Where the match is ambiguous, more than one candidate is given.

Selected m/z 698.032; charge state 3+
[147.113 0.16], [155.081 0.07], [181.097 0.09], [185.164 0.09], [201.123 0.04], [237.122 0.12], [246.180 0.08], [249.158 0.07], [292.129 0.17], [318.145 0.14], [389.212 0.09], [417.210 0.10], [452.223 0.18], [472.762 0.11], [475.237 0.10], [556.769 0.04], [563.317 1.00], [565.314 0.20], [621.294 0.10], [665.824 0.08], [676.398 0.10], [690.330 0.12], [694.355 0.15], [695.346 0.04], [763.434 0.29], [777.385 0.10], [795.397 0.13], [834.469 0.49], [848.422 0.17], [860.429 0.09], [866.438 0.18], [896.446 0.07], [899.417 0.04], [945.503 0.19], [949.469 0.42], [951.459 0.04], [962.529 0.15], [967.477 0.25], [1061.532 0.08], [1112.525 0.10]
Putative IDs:
- AGSHVIETATYQASIPGYVK 0.90
Formula: C94H146N24O30 | Calculated mass: 2091.0637 Da | Intensity explained: 84% | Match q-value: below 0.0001 | Protein: Hcy-binding domain-containing protein (A0A7M7G745) | Protein's organism: Nasonia vitripennis | Residues whose order the peaks leave open: A1-V5, P16-Y18
Peak identities: 147.113 = y1, 155.081 = PG internal, 201.123 = SI internal, 246.180 = y2, 292.129 = YQ internal, 318.145 = PGY internal, 417.210 = PGYV internal, 452.223 = b5, 472.762 = y9-H2O²⁺, 475.237 = b10-H2O²⁺, 556.769 = b11-H2O²⁺, 563.317 = y5, 565.314 = b6, 621.294 = b12-NH3²⁺, 676.398 = y6, 694.355 = b7, 763.434 = y7, 777.385 = b8-H2O, 795.397 = b8, 834.469 = y8, 848.422 = b9-H2O, 866.438 = b9, 945.503 = y9-NH3, 949.469 = b10-H2O, 962.529 = y9, 967.477 = b10, 1112.525 = b11-H2O

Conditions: In terms of species, the sample is from Nasonia vitripennis. Digestion: trypsin. The peptides were measured on Q Exactive HF.